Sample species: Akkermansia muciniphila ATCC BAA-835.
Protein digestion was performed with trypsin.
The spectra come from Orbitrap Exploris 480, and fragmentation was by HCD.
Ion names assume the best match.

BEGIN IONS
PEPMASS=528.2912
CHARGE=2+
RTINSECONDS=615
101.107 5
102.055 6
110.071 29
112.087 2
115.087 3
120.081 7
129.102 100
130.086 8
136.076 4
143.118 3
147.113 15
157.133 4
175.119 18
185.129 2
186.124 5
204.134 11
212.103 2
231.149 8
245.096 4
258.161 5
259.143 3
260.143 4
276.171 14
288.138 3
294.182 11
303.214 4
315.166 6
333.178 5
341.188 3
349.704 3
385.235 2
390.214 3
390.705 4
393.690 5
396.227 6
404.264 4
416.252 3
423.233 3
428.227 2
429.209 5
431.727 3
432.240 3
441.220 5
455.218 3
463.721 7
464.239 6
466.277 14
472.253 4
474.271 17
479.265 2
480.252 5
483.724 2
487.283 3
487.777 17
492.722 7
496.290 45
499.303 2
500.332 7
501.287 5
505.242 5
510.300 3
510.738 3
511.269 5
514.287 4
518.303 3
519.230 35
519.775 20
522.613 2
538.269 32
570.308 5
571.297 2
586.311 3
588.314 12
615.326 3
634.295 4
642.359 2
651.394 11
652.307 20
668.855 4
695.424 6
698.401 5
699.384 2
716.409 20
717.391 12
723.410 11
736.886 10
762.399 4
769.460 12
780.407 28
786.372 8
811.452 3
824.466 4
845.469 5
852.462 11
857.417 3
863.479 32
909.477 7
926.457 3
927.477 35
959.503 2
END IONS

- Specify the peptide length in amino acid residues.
  Number of residues: 8.

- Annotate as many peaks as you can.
  a1	101.11
imm F	120.08
y1-H2O	129.10
y1-NH3	130.09
y1	147.11
b2-H2O	258.16
b2-NH3	259.14
b2	276.17
y2	294.18
int. FKN	390.21
y6 2+	390.71
b3	404.26
y7-CH4SO 2+	432.24
y3	441.22
y7 2+	464.24
y4-CH4SO	474.27
parent-CH4SO 2+	496.29
b4-NH3	501.29
b4	518.30
parent-NH3 2+	519.78
y4	538.27
y5-CH4SO	588.31
y5	652.31
b6-CH4SO	698.40
y6-CH4SO	716.41
b6	762.40
y6	780.41
b7-CH4SO	845.47
y7-CH4SO	863.48
b7	909.48
y7	927.48

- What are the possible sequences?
  KFKNPM(ox)FK (secure)
Probably co-isolated: RGDVVPVEGK, charge 2, m/z 528.30; its peaks: y2 204.13, y3 333.18, b4 428.23, b7 723.41, b8 852.46